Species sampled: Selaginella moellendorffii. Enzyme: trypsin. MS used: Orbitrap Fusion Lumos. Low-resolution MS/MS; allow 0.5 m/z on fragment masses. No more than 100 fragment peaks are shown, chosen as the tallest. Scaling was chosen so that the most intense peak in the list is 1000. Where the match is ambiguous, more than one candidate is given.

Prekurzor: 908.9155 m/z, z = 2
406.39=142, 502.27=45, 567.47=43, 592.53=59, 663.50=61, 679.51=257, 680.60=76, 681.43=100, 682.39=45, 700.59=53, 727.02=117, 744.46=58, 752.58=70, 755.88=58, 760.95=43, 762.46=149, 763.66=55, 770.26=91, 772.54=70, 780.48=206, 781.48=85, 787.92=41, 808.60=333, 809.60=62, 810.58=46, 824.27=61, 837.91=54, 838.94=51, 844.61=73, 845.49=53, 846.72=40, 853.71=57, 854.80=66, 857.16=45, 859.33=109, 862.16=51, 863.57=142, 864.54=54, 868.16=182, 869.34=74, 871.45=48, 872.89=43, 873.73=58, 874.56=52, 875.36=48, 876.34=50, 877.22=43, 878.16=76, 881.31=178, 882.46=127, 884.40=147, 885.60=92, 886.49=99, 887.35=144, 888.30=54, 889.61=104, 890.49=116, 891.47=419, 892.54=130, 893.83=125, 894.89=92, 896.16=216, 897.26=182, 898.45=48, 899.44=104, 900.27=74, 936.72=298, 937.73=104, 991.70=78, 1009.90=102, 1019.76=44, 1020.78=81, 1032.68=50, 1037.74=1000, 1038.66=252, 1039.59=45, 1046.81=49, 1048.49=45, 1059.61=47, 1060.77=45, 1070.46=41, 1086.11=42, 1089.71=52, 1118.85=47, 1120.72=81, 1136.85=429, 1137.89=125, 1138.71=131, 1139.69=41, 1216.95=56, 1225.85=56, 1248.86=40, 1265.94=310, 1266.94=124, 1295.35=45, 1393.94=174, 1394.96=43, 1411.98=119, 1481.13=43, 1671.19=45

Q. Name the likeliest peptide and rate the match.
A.
  YDSWEVTQESSVSATK 99%

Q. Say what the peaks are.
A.
y4	406.39
y6	592.53
y7	679.51
y8	808.60
y9	936.72
y10	1037.74
y11	1136.85
y12	1265.94
y14^2	770.26
b5	681.43
b6	780.48
b9	1138.71
b10	1225.85
b12	1411.98
y10-18	1019.76
y11-18	1118.85
y12-17	1248.86
b5-18	663.50
b6-18	762.46
b7-18	863.57
b8-18	991.70
b9-18	1120.72
a6	752.58
a7	853.71
y7 isotope	680.60
b5 isotope	682.39
b6-18 isotope	763.66
b6 isotope	781.48
y8 isotope	809.60
b7-18 isotope	864.54
y9 isotope	937.73
y10 isotope	1038.66
y11 isotope	1137.89
b9 isotope	1139.69
y12 isotope	1266.94

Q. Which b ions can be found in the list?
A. b5, b6, b9, b10 and b12.

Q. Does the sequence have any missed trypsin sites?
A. It has none.

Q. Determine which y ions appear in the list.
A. y4, y6, y7, y8, y9, y10, y11, y12 and y14.